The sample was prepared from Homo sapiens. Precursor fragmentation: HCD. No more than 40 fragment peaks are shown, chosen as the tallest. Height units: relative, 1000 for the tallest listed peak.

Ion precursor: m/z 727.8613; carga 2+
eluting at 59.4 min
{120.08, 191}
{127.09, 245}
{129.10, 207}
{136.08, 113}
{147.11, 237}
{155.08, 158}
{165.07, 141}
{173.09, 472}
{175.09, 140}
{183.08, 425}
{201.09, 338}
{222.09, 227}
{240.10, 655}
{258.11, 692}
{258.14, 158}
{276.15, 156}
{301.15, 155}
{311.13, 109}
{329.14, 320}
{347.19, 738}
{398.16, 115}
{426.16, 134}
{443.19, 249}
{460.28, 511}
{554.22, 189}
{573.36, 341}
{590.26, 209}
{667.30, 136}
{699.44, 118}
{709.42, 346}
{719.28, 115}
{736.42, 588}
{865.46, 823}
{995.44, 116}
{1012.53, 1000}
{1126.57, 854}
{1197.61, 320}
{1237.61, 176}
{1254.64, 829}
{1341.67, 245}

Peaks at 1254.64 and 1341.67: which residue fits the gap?
The residue matching the gap of 87.03 is serine (S), residue mass 87.03.

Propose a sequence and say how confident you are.
[+42.0106]-ASGANFEYIIAEK
Posterior probability: 99%

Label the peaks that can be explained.
* 147.11 = y1
* 276.15 = y2
* 347.19 = y3
* 460.28 = y4
* 573.36 = y5
* 736.42 = y6
* 865.46 = y7
* 1012.53 = y8
* 1126.57 = y9
* 1197.61 = y10
* 1254.64 = y11
* 1341.67 = y12
* 201.09 = b2
* 258.11 = b3
* 329.14 = b4
* 443.19 = b5
* 590.26 = b6
* 995.44 = b9
* 129.10 = y1-H2O
* 258.14 = y2-H2O
* 1237.61 = y11-NH3
* 183.08 = b2-H2O
* 240.10 = b3-H2O
* 311.13 = b4-H2O
* 426.16 = b5-NH3
* 173.09 = a2
* 301.15 = a4
* 554.22 = internal NFEY
* 120.08 = immonium F
* 136.08 = immonium Y